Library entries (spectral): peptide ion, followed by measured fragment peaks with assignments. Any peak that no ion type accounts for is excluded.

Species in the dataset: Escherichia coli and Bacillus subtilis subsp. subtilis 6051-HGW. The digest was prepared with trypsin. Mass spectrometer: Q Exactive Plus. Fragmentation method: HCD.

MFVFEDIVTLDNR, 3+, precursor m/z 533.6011
769.324  0.188 "b6"
717.391  0.284 "y6"
654.300  0.136 "b5"
618.318  1.000 "y5"
404.188  0.146 "y3"
289.162  0.875 "y2"
279.117  0.137 "b2"
272.135  0.140 "y2-NH3"
120.081  0.171 "F immonium"
Probability: 0.99

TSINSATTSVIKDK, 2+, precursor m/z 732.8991
1163.614  0.820 "y11"
962.544  0.549 "y9"
891.516  1.000 "y8"
790.460  0.602 "y7"
723.887  0.180 "parent-H2O 2+"
638.855  0.293 "y12 2+"
503.319  0.160 "y4"
390.235  0.236 "y3"
284.160  0.739 "b3-H2O"
262.140  0.318 "y2"
189.087  0.639 "b2"
161.092  0.199 "a2"
147.113  0.163 "y1"
Probability: 0.99